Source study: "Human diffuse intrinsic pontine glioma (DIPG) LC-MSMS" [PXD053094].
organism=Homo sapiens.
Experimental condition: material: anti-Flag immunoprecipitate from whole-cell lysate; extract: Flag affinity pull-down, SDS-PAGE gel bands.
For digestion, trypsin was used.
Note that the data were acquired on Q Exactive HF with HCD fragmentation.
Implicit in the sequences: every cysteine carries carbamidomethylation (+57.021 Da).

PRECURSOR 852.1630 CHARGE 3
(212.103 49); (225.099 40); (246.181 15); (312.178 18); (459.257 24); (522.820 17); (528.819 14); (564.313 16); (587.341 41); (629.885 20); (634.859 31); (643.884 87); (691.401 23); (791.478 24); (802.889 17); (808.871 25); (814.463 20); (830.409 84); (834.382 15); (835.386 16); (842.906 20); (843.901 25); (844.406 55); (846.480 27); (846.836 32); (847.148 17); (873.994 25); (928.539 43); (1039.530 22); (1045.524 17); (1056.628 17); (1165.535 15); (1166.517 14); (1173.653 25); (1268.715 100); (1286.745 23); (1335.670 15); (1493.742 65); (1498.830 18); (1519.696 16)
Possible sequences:
#1 RLEVKPHALELPDKHSLAFVVR	90%
Monoisotopic mass: 2553.4544 Da
Mass error: +5.0 ppm
Share of listed intensity explained: 45%
Cleavages seen: 6 of 21
Organism: Homo sapiens
Fragment matches: int(HS) 225.099, b9²⁺ 522.820, y9²⁺ 528.819, b10²⁺ 587.341, y11²⁺ 634.859, b11²⁺ 643.884, y12²⁺ 691.401, y7 791.478, precursor-NH3³⁺ 846.480, b15-NH3²⁺ 873.994, y8 928.539, y9 1056.628, y11 1268.715, b11 1286.745, b13 1498.830